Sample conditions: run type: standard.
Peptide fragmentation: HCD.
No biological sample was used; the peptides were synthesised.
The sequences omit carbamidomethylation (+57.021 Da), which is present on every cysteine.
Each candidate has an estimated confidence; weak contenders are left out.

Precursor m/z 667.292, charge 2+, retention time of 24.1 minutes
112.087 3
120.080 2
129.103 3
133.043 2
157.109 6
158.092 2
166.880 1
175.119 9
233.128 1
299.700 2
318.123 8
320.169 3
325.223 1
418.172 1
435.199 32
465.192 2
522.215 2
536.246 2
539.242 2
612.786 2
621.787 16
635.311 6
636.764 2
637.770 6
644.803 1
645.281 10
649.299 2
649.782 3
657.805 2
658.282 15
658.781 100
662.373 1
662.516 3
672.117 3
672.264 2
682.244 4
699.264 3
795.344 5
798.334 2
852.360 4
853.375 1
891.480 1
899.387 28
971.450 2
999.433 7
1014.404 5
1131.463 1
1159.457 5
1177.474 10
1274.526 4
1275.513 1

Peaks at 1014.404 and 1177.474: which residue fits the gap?
Gap 163.070: tyrosine (Y), residue mass 163.063.

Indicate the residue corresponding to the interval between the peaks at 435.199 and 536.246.
gap=101.047; residue=threonine (T); residue mass=101.048

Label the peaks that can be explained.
{"y1+ +R": 175.119, "y4+ +GFC": 539.242, "y5+ +C": 699.264, "y6+ +V": 798.334, "y7+ +T": 899.387, "y8+ +D": 1014.404, "y9+ +Y": 1177.474, "b2+ +RY": 320.169, "b3+ +D": 435.199, "b4+ +T": 536.246, "b5+ +V": 635.311, "b6+ +C": 795.344, "b7+ +G": 852.360, "b8+ +F": 999.433, "b9+ +C": 1159.457, "y1-H2O+": 157.109, "y1-NH3+": 158.092, "y2-NH3+": 318.123, "y3-NH3+": 465.192, "y4-NH3+": 522.215, "y5-NH3+": 682.244, "b3-NH3+": 418.172, "a9+": 1131.463, "precursor-H2O++": 658.282, "precursor-NH3++": 658.781, "imm R-NH3": 112.087, "imm F": 120.080, "imm C(cam)": 133.043}

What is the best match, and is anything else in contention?
RYDTVCGFCR [0.99]

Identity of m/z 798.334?
For m/z 798.334, the assignment is y6+: the last 6 residues (VCGFCR), charge 1+.

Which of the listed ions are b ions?
b2, b3, b4, b5, b6, b7, b8 and b9.

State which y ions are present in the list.
y1, y4, y5, y6, y7, y8 and y9.

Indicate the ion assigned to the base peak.
The ion observed at m/z 658.781 is precursor-NH3++. It represents the whole peptide after loss of ammonia.